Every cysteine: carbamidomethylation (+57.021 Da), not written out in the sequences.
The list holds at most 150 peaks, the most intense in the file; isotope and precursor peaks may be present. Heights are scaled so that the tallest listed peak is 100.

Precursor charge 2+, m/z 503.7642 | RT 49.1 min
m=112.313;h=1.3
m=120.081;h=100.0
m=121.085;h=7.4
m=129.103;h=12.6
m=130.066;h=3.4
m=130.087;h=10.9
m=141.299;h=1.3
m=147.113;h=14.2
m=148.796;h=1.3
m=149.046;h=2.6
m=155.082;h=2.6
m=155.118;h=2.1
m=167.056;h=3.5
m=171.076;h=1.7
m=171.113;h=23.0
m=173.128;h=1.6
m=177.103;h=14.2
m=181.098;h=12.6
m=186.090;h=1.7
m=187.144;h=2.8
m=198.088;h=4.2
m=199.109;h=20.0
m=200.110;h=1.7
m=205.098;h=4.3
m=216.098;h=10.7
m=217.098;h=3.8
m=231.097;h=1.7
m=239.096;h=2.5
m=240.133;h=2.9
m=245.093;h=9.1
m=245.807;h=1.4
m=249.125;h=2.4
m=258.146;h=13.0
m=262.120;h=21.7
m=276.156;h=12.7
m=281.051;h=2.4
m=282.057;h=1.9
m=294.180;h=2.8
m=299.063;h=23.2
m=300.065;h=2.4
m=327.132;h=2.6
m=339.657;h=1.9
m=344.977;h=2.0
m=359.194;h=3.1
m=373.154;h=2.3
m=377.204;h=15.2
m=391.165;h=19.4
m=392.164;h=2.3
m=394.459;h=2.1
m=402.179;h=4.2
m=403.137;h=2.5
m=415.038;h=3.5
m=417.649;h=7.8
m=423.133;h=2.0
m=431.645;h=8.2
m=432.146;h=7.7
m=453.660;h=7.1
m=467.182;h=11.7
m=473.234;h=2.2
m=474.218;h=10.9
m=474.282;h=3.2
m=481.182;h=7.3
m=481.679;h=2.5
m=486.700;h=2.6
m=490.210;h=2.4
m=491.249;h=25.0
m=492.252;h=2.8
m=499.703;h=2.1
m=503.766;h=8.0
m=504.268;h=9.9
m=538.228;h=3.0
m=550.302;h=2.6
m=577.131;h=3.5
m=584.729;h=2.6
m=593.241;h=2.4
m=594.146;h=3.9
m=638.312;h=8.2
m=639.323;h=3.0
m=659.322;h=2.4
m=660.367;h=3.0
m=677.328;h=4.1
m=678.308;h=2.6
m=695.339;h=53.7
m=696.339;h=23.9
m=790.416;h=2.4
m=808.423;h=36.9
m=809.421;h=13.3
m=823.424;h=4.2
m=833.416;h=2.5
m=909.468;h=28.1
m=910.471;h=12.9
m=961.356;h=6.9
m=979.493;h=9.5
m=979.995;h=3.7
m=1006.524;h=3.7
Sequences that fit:
#1 PTIGFNTEK	near certain
Molecular formula: C45H71N11O15 | Theoretical neutral mass: 1005.5131 Da | Bonds covered: 8 of 8 | Protein match: ADP-ribosylation factor-like protein 4C (ARL4C, P56559) | Protein positions: 43-51 | Organism: Homo sapiens | Observed mass: 1005.514 Da
Annotated peaks: 120.081 [imm. F], 121.085 [imm. F isotope], 129.103 [y(1)-18], 130.087 [y(1)-17], 147.113 [y(1)], 171.113 [a(2)], 177.103 [internal GF-28], 181.098 [b(2)-18], 198.088 [internal NT-18], 199.109 [b(2)], 200.110 [b(2) isotope], 205.098 [internal GF], 216.098 [internal NT], 231.097 [internal TE], 258.146 [y(2)-18], 262.120 [internal FN], 276.156 [y(2)], 294.180 [b(3)-18], 339.657 [y(6)-17^2], 359.194 [y(3)-18], 377.204 [y(3)], 473.234 [y(4)-18], 474.218 [y(4)-17], 491.249 [y(4)], 492.252 [y(4) isotope], 503.766 [parent^2], 504.268 [parent^2 isotope], 638.312 [y(5)], 677.328 [y(6)-18], 678.308 [y(6)-17], 695.339 [y(6)], 696.339 [y(6) isotope], 790.416 [y(7)-18], 808.423 [y(7)], 809.421 [y(7) isotope], 909.468 [y(8)], 910.471 [y(8) isotope], 1006.524 [parent]

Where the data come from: The sample was taken from Homo sapiens. MS2 fragmentation method: HCD.